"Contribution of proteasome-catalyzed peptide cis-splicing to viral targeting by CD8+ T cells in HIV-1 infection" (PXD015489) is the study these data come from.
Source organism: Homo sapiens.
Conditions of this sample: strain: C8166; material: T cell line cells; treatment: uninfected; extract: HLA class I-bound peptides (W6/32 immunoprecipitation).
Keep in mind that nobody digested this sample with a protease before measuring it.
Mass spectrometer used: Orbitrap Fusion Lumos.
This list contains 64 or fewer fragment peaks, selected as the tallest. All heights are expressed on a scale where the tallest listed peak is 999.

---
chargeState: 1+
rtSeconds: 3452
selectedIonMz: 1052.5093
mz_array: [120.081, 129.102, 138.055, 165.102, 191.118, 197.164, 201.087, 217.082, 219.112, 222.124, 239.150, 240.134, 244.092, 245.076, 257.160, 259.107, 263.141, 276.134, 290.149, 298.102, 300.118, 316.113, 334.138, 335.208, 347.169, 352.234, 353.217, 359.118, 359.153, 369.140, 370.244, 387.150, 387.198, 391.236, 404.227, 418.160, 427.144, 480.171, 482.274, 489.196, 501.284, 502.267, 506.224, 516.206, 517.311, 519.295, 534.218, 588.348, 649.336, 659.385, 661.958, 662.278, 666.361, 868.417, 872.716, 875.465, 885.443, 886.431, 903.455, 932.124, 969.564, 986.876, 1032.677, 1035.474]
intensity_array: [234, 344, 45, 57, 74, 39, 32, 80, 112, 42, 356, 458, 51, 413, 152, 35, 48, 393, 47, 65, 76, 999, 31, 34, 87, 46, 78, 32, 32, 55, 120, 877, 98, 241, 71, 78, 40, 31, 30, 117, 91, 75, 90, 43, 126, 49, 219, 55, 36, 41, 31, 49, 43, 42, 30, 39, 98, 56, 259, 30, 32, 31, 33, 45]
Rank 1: DEAAFQKLM
Reliability: 99%
Modified residues: none
Share of listed intensity explained: 68%
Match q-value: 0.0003
Neutral mass: 1051.502 Da
Fragment annotation:
- 120.081: imm F
- 191.118: internal AF-CO
- 201.087: internal EA
- 217.082: a2
- 219.112: internal AF
- 245.076: b2
- 257.160: internal QK
- 263.141: y2
- 276.134: internal FQ
- 290.149: internal AAF
- 316.113: b3
- 347.169: internal AFQ
- 359.153: a4
- 369.140: b4-H2O
- 370.244: internal QKL
- 387.150: b4
- 391.236: y3
- 404.227: internal FQK
- 501.284: y4-H2O
- 502.267: y4-NH3
- 506.224: a5
- 516.206: b5-H2O
- 517.311: internal FQKL
- 519.295: y4
- 534.218: b5
- 649.336: y5-NH3
- 662.278: b6
- 666.361: y5
- 875.465: a8
- 885.443: b8-H2O
- 886.431: b8-NH3
- 903.455: b8
- 1035.474: prec-NH3